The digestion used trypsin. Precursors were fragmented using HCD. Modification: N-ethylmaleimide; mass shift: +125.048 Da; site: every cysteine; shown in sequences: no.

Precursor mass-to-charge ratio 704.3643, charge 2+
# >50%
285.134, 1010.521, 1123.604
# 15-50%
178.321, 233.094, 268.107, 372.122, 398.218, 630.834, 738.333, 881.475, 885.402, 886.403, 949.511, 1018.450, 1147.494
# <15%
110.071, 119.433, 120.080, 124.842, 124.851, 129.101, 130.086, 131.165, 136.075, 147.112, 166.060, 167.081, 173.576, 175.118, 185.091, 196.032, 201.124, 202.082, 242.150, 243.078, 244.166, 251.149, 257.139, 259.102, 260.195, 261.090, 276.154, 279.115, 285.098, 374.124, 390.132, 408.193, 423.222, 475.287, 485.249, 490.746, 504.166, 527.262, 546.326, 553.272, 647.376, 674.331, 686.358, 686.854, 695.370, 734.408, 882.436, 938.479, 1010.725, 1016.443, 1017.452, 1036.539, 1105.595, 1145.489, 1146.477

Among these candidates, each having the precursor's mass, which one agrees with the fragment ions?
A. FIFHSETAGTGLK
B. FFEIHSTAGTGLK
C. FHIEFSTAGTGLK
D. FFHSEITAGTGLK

C, sequence FHIEFSTAGTGLK. How many b and y ions does each candidate match? 6 for A, 8 for B, 14 for C and 6 for D.

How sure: 99%
Assignments: 147.112 = y1 +K, 260.195 = y2 +L, 475.287 = y5 +GTG, 546.326 = y6 +A, 647.376 = y7 +T, 734.408 = y8 +S, 881.475 = y9 +F, 1010.521 = y10 +E, 1123.604 = y11 +I, 630.834 = y12++ +H, 285.134 = b2 +FH, 398.218 = b3 +I, 527.262 = b4 +E, 674.331 = b5 +F, 129.101 = y1-H2O, 130.086 = y1-NH3, 1105.595 = y11-H2O, 257.139 = a2, 695.370 = prec-H2O++, 251.149 = HI internal, 110.071 = immonium H, 120.080 = immonium F